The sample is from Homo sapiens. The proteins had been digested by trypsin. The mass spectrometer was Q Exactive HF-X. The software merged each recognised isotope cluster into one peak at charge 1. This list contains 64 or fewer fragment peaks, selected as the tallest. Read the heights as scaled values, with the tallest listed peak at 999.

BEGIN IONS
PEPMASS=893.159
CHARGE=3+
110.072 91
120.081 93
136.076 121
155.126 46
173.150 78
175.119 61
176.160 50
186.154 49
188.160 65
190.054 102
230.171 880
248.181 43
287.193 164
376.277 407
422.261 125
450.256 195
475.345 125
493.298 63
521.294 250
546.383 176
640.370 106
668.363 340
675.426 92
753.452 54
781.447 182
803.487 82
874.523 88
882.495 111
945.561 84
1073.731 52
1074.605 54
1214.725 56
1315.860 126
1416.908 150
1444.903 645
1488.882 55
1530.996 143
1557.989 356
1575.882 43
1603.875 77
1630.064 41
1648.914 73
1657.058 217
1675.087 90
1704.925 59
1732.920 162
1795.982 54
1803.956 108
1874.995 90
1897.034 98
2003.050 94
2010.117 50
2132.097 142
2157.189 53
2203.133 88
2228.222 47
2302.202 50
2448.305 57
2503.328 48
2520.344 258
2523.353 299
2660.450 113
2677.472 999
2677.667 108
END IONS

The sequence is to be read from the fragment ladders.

The precursor sits at m/z 893.159 with charge 3+, so the neutral mass is 2676.455 Da.

Reading from the C-terminal end, the y series starts at water plus a proton (19.018):
y1 376.277: +357.259 = K(+229.16)
y2 475.345: +99.068 = V
y3 546.383: +71.038 = A
y4 675.426: +129.043 = E
y5 803.487: +128.061 = Q
y6 874.523: +71.036 = A
y7 945.561: +71.038 = A
y8 1074.605: +129.044 = E
y10 1488.882: +414.277 = tentatively G + K(+229.16), order unknown
y11 1648.914: +160.032 = C(+57.02)
y12 1795.982: +147.068 = F
y13 1897.034: +101.052 = T
y14 2010.117: +113.083 = L/I
y15 2157.189: +147.072 = F
y16 2228.222: +71.033 = A
Going from the last y ion to the whole peptide (MH+): 449.24 = tentatively G + Y, after taking off the terminal +229.16, order unknown

b ions read from the N-terminal end; the starting point is a proton (1.007):
b1 287.193: +286.186 = G with the terminal +229.16
b2 450.256: +163.063 = Y
b3 521.294: +71.038 = A
b4 668.363: +147.069 = F
b5 781.447: +113.084 = L/I
b6 882.495: +101.048 = T
b 1603.875: +721.380 = a gap (residues unknown)
b 1732.920: +129.045 = E
b 1803.956: +71.036 = A
b 1874.995: +71.039 = A
b 2003.050: +128.055 = Q
b 2132.097: +129.047 = E
b 2203.133: +71.036 = A
b 2302.202: +99.069 = V
What is left from the last b ion to MH+ less water: 357.25 = K(+229.16)

These singly charged ions give only part of the sequence: [TMT6plex]-GYAFLTFC[Carbamidomethyl]{414.277}EAAQEAVK[TMT6plex]. Each L may be isoleucine.

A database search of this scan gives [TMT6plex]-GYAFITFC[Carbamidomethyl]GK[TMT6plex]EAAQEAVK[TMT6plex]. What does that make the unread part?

The gap of 414.277 is GK[TMT6plex], calculated 414.279.
The whole peptide comes to 2676.455 Da, against 2676.455 measured.

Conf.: confident, 99%
Fragment ions: immonium F = 120.08, immonium Y = 136.08, whole tag = 230.17, b1 = 287.19, y1 = 376.28, a2 = 422.26, b2 = 450.26, y2 = 475.35, a3 = 493.30, b3 = 521.29, y3 = 546.38, a4 = 640.37, b4 = 668.36, y4 = 675.43, a5 = 753.45, b5 = 781.45, y5 = 803.49, y6 = 874.52, b6 = 882.50, y7 = 945.56, y8 = 1074.61, y10 = 1488.88, a10 = 1575.88, b10 = 1603.88, y11 = 1648.91, a11 = 1704.93, b11 = 1732.92, y12 = 1795.98, b12 = 1803.96, b13 = 1875.00, y13 = 1897.03, b14 = 2003.05, y14 = 2010.12, b15 = 2132.10, y15 = 2157.19, b16 = 2203.13, y16 = 2228.22, b17 = 2302.20, p = 2677.47